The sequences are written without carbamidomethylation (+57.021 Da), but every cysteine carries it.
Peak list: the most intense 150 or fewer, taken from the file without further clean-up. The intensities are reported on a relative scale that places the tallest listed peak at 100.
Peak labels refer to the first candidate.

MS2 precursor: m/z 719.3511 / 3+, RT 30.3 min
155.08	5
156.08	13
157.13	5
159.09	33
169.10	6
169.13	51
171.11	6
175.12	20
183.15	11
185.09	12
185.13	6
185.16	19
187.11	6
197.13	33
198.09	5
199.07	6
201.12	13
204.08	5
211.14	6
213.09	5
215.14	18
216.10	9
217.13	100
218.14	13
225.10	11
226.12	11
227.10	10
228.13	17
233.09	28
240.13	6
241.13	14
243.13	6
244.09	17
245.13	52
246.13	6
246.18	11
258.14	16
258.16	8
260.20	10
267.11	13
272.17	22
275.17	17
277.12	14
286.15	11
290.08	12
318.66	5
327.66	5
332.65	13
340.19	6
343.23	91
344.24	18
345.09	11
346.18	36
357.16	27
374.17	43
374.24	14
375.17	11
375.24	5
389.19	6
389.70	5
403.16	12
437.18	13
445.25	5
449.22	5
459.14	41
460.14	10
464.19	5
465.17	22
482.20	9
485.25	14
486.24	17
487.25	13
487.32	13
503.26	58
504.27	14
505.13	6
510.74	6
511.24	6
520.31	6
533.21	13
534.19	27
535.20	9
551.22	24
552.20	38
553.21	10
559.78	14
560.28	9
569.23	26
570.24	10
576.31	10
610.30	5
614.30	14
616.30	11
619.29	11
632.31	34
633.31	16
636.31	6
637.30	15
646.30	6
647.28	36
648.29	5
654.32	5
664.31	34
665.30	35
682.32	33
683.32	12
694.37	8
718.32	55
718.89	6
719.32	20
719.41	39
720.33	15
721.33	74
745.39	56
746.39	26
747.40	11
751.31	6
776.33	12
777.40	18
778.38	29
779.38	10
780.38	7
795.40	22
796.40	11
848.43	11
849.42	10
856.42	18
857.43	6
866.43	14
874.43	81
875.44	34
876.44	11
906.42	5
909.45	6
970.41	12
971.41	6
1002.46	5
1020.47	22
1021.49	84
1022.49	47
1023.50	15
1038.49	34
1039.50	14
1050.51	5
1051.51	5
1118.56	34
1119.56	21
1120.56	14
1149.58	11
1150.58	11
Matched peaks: 246.18 = y2 +VK; 343.23 = y3 +P; 503.26 = y4 +C; 632.31 = y5 +E; 745.39 = y6 +L; 874.43 = y7 +E; 1021.49 = y8 +F; 1118.56 = y9 +P; 559.78 = y9 2+; 216.10 = b2 +QS; 482.20 = b4 +EH; 569.23 = b5 +S; 682.32 = b6 +I; 795.40 = b7 +L; 866.43 = b8 +A; 1038.49 = b10 +GD; 485.25 = y4-H2O; 486.24 = y4-NH3; 614.30 = y5-H2O; 856.42 = y7-H2O; 637.30 = y11-NH3 2+; 198.09 = b2-H2O; 199.07 = b2-NH3; 464.19 = b4-H2O; 465.17 = b4-NH3; 233.09 = b4-NH3 2+; 551.22 = b5-H2O; 552.20 = b5-NH3; 664.31 = b6-H2O; 665.30 = b6-NH3; 332.65 = b6-H2O 2+; 778.38 = b7-NH3; 389.70 = b7-NH3 2+; 848.43 = b8-H2O; 849.42 = b8-NH3; 906.42 = b9-NH3; 1020.47 = b10-H2O; 510.74 = b10-H2O 2+; 654.32 = a6; 157.13 = internal LA-CO; 169.13 = internal PV-CO; 185.09 = internal DP-CO; 185.13 = internal LA; 197.13 = internal PV; 201.12 = internal SI; 213.09 = internal DP; 215.14 = internal EL-CO; 217.13 = internal PF-CO; 225.10 = internal HS; 243.13 = internal EL; 244.09 = internal AGD; 245.13 = internal PF; 267.11 = internal EH; 277.12 = internal FE; 290.08 = internal EC; 357.16 = internal CPV; 374.17 = internal PFE; 403.16 = internal LEC; 487.25 = internal PFEL; 776.33 = internal PFELEC; 218.14 = internal PF-CO 13C; 246.13 = internal PF 13C; 344.24 = y3 13C; 375.17 = internal PFE 13C; 504.27 = y4 13C; 511.24 = b10-H2O 2+ 13C; 553.21 = b5-NH3 13C; 560.28 = y9 2+ 13C; 570.24 = b5 13C; 633.31 = y5 13C; 683.32 = b6 13C; 746.39 = y6 13C; 747.40 = y6 13C2; 796.40 = b7 13C; 857.43 = y7-H2O 13C; 875.44 = y7 13C; 876.44 = y7 13C2; 1022.49 = y8 13C; 1023.50 = y8 13C2; 1039.50 = b10 13C; 1119.56 = y9 13C; 1120.56 = y9 13C2
Sequences that fit: {"QSEHSILAGDPFELECPVK": "99%"}
Modified residues: only the fixed ones; Molecular formula: C94H146N24O32S; Share of listed intensity explained: 66%; Protein: B- and T-lymphocyte attenuator (BTLA, Q7Z6A9); Position in protein: 43-61; Species: Homo sapiens; Residues the ladder does not order: Q1-S2, E3-H4, G9-D10, V18-K19

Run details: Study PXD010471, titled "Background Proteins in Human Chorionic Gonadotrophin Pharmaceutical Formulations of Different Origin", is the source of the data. The sample was sourced from Homo sapiens. Protease for the digest: trypsin. Spectra were recorded on Q Exactive using HCD fragmentation.